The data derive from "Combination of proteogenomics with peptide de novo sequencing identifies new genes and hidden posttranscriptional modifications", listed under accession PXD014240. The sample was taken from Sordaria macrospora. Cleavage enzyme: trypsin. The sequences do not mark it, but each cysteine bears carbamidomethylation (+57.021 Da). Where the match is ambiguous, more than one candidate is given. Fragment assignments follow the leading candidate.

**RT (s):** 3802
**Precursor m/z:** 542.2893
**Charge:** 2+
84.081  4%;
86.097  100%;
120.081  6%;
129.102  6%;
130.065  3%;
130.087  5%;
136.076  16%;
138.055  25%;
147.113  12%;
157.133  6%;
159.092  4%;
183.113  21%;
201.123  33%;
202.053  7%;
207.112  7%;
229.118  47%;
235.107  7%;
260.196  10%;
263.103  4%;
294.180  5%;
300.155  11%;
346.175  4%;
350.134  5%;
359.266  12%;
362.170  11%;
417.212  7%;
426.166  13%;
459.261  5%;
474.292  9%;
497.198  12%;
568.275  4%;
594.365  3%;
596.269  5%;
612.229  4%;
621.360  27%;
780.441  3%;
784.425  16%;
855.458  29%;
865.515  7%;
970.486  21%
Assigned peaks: 147.113: y1+, 260.196: y2+, 359.266: y3+, 474.292: y4+, 621.360: y5+, 784.425: y6+, 855.458: y7+, 970.486: y8+, 229.118: b2+, 300.155: b3+, 129.102: y1-H2O+, 130.087: y1-NH3+, 201.123: a2+, 207.112: internal-AY-CO, 235.107: internal-AY, 263.103: internal-FD, 350.134: internal-DAY, 362.170: internal-FDV, 426.166: internal-YFD, 84.081: K-NH3 immonium, 86.097: L/I immonium, 120.081: F immonium, 136.076: Y immonium
Best candidate: LDAYFDVLK
P(correct): 0.99
Also possible: n/a
Modified residues: none | Error: -0.7 ppm | Explained intensity: 77% | Bond coverage: 8 of 8 | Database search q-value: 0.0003 | Protein's organism: Sordaria macrospora | Precursor neutral mass: 1082.564 Da | Order not fixed by the main ion series: none